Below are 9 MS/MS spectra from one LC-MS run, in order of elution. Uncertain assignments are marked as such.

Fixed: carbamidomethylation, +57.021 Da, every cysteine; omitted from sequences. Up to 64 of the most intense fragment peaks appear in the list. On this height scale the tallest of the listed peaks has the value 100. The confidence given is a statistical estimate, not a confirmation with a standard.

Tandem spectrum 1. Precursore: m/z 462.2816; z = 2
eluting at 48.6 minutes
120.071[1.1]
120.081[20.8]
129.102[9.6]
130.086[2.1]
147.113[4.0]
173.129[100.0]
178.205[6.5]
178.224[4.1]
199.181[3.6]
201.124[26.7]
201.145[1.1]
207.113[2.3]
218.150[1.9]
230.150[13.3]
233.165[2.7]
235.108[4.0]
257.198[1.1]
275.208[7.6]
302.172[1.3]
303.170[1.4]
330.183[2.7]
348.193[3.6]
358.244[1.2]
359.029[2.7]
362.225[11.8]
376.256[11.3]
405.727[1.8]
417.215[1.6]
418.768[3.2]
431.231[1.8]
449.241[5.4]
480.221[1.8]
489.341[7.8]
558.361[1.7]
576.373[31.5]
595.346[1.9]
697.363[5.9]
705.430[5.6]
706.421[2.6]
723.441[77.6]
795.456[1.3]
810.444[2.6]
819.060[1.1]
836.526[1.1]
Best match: SLFSITKK - secure
Modified residues: none
Theoretical neutral mass: 922.5488 Da
Share of listed intensity explained: 89%
Bond coverage: 7 of 7
Source protein: Plasminogen (PLG, P12545)
Taxon: Macaca mulatta
Measured neutral mass: 922.549 Da
Fragment matches: 173.129 a2+; 723.441 y6+; 576.373 y5+; 201.124 b2+; 120.081 imm. F; 230.150 TK internal; 362.225 y6++; 376.256 y3+; 129.102 y1-H2O+; 489.341 y4+; 275.208 y2+; 705.430 y6-H2O+; 449.241 FSIT internal; 147.113 y1+; 235.108 FS internal; 348.193 b3+; 418.768 y7++; 330.183 b3-H2O+; 706.421 y6-NH3+; 207.113 FS-CO internal; 130.086 y1-NH3+; 558.361 y5-H2O+; 417.215 b4-H2O+; 302.172 SIT internal; 358.244 y3-H2O+; 257.198 y2-H2O+; 836.526 y7+

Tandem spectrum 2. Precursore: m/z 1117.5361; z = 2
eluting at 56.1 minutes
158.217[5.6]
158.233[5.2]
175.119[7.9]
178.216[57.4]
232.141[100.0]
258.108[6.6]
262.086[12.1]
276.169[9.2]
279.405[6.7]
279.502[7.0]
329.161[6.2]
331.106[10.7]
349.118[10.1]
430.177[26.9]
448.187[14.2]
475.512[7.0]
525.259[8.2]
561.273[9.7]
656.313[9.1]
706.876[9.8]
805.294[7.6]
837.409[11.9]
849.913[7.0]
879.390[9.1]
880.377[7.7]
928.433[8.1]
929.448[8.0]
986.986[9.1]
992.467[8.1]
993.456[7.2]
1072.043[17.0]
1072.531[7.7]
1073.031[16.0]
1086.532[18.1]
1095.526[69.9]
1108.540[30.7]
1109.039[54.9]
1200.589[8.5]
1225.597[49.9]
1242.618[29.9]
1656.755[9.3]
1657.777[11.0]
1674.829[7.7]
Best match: TCSVITCGIPVTNGTP(+15.99)GRDGR - uncertain
Measured neutral mass: 2233.058 Da
Fragment matches: 232.141 y2+; 1109.039 p-H2O++ M+1; 1225.597 y12-NH3+; 1108.540 p-H2O++; 1242.618 y12+; 430.177 b4-H2O+; 448.187 b4+; 262.086 b2+; 837.409 y16++; 331.106 b3-H2O+; 349.118 b3+; 561.273 b5+; 656.313 y6-NH3+; 928.433 y9-NH3+; 175.119 y1+; 993.456 b19-NH3++; 329.161 y3-H2O+

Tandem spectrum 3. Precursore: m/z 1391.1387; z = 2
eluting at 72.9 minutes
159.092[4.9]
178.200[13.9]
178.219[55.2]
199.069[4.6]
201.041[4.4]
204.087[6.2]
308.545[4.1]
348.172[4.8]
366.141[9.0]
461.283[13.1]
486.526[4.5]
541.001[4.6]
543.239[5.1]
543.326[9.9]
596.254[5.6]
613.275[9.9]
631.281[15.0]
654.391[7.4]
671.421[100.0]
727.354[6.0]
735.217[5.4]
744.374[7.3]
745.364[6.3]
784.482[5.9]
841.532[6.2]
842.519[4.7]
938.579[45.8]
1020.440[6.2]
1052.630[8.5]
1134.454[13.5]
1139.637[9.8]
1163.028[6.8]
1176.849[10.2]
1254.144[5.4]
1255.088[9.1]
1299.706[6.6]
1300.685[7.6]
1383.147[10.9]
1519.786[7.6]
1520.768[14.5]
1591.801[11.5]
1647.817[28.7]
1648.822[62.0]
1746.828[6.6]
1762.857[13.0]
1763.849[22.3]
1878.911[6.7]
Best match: WSGQTAICDN(+0.98)GAGYCSNPGIPIGTRK - outside chance
Measured neutral mass: 2780.263 Da
Fragment matches: 671.421 y6+; 938.579 y9+; 1647.817 y16+; 1763.849 y17+ M+1; 631.281 b6+; 1134.454 b10+; 461.283 y4+; 1762.857 y17+; 613.275 b6-H2O+; 1139.637 y11+; 1052.630 y10+; 1519.786 y14+; 654.391 y6-NH3+; 744.374 b7+; 1299.706 y12+; 841.532 y8+; 727.354 b7-NH3+; 159.092 imm. W

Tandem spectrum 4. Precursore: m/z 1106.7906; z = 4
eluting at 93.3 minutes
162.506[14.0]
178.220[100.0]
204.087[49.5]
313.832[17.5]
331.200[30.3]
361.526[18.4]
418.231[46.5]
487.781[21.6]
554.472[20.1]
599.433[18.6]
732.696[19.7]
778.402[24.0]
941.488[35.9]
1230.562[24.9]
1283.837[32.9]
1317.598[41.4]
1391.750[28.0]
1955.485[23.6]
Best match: IKHGILYDEEKHKPFSQVPTGEVFYYSCEYNFVSPSK via the M+1 peak - uncertain
Measured neutral mass: 4423.133 Da (M+1 peak)
Fragment matches: 418.231 y4+; 1317.598 y11+; 941.488 y8+; 331.200 y3+; 1230.562 y10+; 778.402 y7+

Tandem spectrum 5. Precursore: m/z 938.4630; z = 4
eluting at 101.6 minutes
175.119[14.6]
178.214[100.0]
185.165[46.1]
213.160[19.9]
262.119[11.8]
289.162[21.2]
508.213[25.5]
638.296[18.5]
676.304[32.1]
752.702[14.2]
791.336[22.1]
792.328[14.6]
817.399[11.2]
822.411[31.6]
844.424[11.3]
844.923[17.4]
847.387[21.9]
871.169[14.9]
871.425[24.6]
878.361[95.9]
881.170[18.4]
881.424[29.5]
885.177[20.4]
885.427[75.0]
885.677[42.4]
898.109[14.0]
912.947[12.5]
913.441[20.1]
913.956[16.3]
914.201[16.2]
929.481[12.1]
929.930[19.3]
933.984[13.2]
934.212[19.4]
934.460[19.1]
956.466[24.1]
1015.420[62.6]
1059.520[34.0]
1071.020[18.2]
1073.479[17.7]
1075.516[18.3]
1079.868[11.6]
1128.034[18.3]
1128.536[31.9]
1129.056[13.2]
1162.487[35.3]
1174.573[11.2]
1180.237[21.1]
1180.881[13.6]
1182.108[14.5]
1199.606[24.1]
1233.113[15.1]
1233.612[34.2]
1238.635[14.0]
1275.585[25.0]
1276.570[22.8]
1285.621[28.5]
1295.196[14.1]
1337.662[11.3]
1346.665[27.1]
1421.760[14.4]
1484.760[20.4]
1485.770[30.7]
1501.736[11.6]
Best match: VLGPFCGEKAPEPIN(+0.98)TQSHSVLILFHSDNSGENR - uncertain; or VLGPFCGEKAPEPINTQSHSVLILFHSDNSGENR via the M+1 peak - uncertain
Deamidation and a 13C precursor both add about 1 Da.
Measured neutral mass: 3749.823 Da
Fragment matches under the best match: 878.361 y8+; 885.427 y32++++; 1015.420 y9+; 185.165 a2+; 885.677 y32++++ M+1; 1162.487 y10+; 1233.612 y22++; 1059.520 b10+; 676.304 y6+; 1128.536 y20++; 1285.621 b12+; 1346.665 y24++; 508.213 y9++; 1275.585 y11+; 871.425 y31++++ M+1; 956.466 y17++; 791.336 y7+; 289.162 y2+; 1180.237 y32+++; 913.441 y16++ M+1; 213.160 b2+; 934.212 p-NH3++++; 934.460 p-NH3++++ M+1; 638.296 y11++; 1071.020 y19++; 844.923 y15++ M+1; 871.169 y31++++; 175.119 y1+; 1182.108 b22++; 752.702 y20+++; 1295.196 b24++; 898.109 y24+++; 1238.635 b23++; 912.947 y16++; 1501.736 y13+; 844.424 y15++; 1337.662 y24-H2O++

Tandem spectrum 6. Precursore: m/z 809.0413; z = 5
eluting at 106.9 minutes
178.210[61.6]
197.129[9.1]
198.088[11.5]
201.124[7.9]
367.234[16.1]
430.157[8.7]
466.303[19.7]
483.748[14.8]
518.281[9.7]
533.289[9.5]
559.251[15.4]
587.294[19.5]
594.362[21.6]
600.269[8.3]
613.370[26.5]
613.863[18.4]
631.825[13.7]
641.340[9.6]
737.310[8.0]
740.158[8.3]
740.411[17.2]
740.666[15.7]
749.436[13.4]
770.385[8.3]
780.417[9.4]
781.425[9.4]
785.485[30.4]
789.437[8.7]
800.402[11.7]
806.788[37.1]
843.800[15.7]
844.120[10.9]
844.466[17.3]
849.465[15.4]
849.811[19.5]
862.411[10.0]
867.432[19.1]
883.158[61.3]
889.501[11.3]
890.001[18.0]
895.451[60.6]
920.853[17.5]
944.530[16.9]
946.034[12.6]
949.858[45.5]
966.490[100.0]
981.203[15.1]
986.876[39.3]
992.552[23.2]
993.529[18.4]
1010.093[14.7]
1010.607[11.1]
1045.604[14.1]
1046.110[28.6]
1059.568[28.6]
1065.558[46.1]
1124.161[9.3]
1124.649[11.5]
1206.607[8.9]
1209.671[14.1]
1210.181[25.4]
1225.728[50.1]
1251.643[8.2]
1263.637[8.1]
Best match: VPVAVQGEDAVQSLTQGDGVAKLSINTHPSQKPLSITVR via the M+1 peak - probable
Modified residues: none
Theoretical neutral mass: 4039.1702 Da
Share of listed intensity explained: 60%
Bond coverage: 21 of 38
Measured neutral mass: 4040.170 Da (M+1 peak)
Fragment matches: 966.490 b10+; 883.158 y25+++; 895.451 b9+; 1225.728 y11+; 1065.558 b11+; 949.858 y27+++; 806.788 y23+++; 785.485 y7+; 1046.110 y19++ M+1; 613.370 y11++; 1210.181 y23++ M+1; 992.552 y28+++; 594.362 b6+; 466.303 b5+; 890.001 y16++ M+1; 920.853 y26+++; 367.234 b4+; 849.465 y24+++; 1010.093 y18++; 1045.604 y19++; 1209.671 y23++; 749.436 y21+++; 946.034 y17++; 889.501 y16++; 781.425 b8+ M+1; 780.417 b8+; 197.129 b2+; 430.157 QGED internal; 789.437 y14++; 1263.637 b13-NH3+; 201.124 SL internal

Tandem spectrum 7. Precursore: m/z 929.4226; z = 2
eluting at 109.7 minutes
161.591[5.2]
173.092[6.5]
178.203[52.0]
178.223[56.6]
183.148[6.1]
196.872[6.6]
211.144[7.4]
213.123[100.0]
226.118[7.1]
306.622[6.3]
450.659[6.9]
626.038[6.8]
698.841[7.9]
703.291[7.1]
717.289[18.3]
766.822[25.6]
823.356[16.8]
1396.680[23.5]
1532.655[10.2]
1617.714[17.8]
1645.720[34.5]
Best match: TAECPGPAQDASPLVLPP with a calcium ion in place of two protons (+37.947 Da); the site is not settled - uncertain
Measured neutral mass: 1856.831 Da
Fragment matches: 213.123 y2+; 1645.720 b16+; 1396.680 y14+; 211.144 PL internal; 226.118 GPA internal; 173.092 b2+; 183.148 PL-CO internal

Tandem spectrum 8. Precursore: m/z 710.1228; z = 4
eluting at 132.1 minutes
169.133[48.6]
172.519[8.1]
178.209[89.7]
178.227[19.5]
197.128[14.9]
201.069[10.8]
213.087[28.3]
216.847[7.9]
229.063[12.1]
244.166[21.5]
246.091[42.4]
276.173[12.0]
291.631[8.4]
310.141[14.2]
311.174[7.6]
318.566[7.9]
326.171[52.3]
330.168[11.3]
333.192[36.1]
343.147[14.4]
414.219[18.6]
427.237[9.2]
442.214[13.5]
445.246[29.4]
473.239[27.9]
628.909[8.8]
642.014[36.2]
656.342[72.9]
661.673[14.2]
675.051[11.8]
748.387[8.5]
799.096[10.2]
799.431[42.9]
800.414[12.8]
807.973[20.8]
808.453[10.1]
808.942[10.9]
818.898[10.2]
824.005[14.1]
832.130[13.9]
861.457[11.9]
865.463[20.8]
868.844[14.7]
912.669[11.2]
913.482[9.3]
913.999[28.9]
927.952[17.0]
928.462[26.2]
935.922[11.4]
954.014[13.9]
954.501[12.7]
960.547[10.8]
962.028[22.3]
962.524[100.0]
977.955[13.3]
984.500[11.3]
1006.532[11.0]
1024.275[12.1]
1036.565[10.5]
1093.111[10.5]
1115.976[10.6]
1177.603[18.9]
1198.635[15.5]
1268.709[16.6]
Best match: MNPVPDLFPPNFKSQLQ(+0.98)KVPPEWK - outside chance; or MNPVPDLFPPN(+0.98)FKSQLQKVPPEWK - outside chance; or MNPVPDLFPPNFKSQ(+0.98)LQKVPPEWK - outside chance
The peaks do not settle the modification site.
Measured neutral mass: 2836.462 Da
Fragment matches under the best match: 962.524 y16++; 656.342 y5+; 326.171 PDL internal; 799.431 y20+++; 246.091 b2+; 642.014 y16+++; 333.192 y2+; 913.999 y15++; 473.239 PDLF internal; 865.463 y14++; 414.219 a4+; 1198.635 y20++; 343.147 b3+; 954.014 y16-NH3++; 442.214 b4+; 229.063 b2-NH3+; 808.453 y13++; 913.482 b16++; 311.174 NPV internal

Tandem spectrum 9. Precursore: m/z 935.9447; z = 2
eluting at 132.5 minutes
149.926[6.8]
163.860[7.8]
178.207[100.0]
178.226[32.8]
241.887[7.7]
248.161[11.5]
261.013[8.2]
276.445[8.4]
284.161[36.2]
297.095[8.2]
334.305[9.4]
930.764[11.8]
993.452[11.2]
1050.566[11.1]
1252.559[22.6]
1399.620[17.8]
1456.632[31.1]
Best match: TSLLGFMQDYMQHATK - probable
Modified residues: none
Theoretical neutral mass: 1869.8753 Da
Share of listed intensity explained: 38%
Bond coverage: 5 of 15
Measured neutral mass: 1869.875 Da
Fragment matches: 284.161 b3-H2O+; 1456.632 y12+; 1252.559 y10+; 1399.620 y11+; 248.161 y2+; 993.452 b9+

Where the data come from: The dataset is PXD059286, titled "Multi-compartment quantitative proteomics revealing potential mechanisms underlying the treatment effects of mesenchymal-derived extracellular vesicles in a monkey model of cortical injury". Derived from Macaca mulatta. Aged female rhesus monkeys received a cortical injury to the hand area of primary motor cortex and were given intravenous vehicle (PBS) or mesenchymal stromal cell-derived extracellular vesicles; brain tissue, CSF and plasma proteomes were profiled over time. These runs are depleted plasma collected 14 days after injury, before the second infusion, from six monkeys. Sample details: material: depleted plasma; health: cortical injury of primary motor cortex; time: 14 days after injury (before second infusion). The sample was digested using trypsin. For these measurements the instrument was Orbitrap Fusion Lumos and fragmentation was done by HCD.